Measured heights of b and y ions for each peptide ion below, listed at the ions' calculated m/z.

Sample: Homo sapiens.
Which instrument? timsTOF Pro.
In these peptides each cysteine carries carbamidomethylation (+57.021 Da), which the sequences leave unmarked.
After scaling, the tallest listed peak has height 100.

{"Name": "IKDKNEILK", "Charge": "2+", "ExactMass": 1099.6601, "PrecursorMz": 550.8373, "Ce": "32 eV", "mz_values": [357.2133, 373.2809, 485.3082, 616.3665, 728.3937, 744.4614, 841.4778, 859.4883, 954.5618, 987.5833], "intensity_values": [63, 58, 15, 45, 45, 50, 39, 47, 31, 100], "annotation": ["b3", "y3", "b4", "y5", "b6", "y6", "b7", "y7", "b8", "y8"]}

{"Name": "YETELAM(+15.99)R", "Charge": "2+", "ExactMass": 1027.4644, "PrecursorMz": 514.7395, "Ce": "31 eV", "mz_values": [293.1132, 322.1544, 393.1915, 394.1609, 506.2755, 635.3181, 707.3246, 736.3658, 865.4084], "intensity_values": [29, 24, 56, 31, 24, 34, 40, 100, 55], "annotation": ["b2", "y2", "y3", "b3", "y4", "y5", "b6", "y6", "y7"]}

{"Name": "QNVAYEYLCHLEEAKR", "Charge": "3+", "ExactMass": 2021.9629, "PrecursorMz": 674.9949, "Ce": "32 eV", "mz_values": [243.1088, 342.1772, 374.2510, 441.7432, 503.2936, 521.7585, 576.2776, 578.3006, 632.3362, 659.8323, 705.3203, 724.3536, 745.4203, 805.8852, 841.4037, 882.4792, 890.9380, 1042.5099, 1141.4983, 1318.6572], "intensity_values": [29, 18, 43, 54, 29, 8, 51, 44, 19, 60, 25, 100, 28, 30, 80, 24, 21, 18, 30, 26], "annotation": ["b2", "b3", "y3", "y7(2+)", "y4", "y8(2+)", "b5", "y9(2+)", "y5", "y10(2+)", "b6", "y11(2+)", "y6", "y12(2+)", "y13(2+)", "y7", "y14(2+)", "y8", "b9", "y10"]}

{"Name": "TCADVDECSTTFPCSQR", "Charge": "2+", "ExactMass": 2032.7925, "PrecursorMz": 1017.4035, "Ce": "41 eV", "mz_values": [262.0856, 390.2096, 448.1497, 547.2181, 647.2930, 662.2450, 791.2876, 794.3614, 895.4091, 951.3182, 996.4567, 1083.4888, 1243.5194, 1372.5620, 1487.5890], "intensity_values": [79, 76, 95, 41, 83, 75, 75, 43, 22, 78, 100, 79, 21, 65, 84], "annotation": ["b2", "y3", "b4", "b5", "y5", "b6", "b7", "y6", "y7", "b8", "y8", "y9", "y10", "y11", "y12"]}